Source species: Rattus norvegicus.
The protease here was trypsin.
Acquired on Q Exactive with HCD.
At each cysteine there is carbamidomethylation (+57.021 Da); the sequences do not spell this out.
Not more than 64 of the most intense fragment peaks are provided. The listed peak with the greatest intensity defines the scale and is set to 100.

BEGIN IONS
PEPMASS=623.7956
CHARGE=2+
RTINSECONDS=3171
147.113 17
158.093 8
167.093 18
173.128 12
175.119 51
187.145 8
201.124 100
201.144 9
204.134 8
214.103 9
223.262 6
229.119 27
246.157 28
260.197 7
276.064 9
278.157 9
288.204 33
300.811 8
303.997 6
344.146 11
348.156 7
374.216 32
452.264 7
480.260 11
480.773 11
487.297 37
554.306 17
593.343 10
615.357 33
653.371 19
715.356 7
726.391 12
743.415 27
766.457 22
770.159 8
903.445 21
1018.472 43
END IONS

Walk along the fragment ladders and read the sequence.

A precursor at m/z 623.7956 with charge 2+ means a neutral mass of 1245.577 Da.

y series, read from the C-terminus, beginning at water plus a proton (19.018):
y1 175.119: +156.101 = R
y2 246.157: +71.038 = A
y3 374.216: +128.059 = Q
y4 487.297: +113.081 = L/I
y5 615.357: +128.060 = Q
y6 743.415: +128.058 = Q
y7 903.445: +160.030 = C(+57.02)
y8 1018.472: +115.027 = D
Last y ion to MH+: 228.11 = possibly D + L/I, or E + V, or M + P (order not shown)

We read the b series from the N-terminus, starting from a proton (1.007):
b2 229.119: +228.112 = possibly D + L/I, or E + V, or M + P (order not shown)
b3 344.146: +115.027 = D

That gives (228.112 Da)DCQQLQAR; these steps do not settle the rest. L stands for leucine or isoleucine, which have the same mass.

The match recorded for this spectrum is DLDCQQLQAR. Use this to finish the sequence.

Gap 228.112 -> DL (228.111)
Its calculated mass is 1245.577 Da, and the precursor gives 1245.577.

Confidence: 99%
Marked peaks:
a2: 201.124
y1: 175.119
y8: 1018.472
y4: 487.297
y5: 615.357
y3: 374.216
y2: 246.157
b2: 229.119
y6: 743.415
y7: 903.445
y6-NH3: 726.391
b3: 344.146
int(DC): 276.064
y1-NH3: 158.093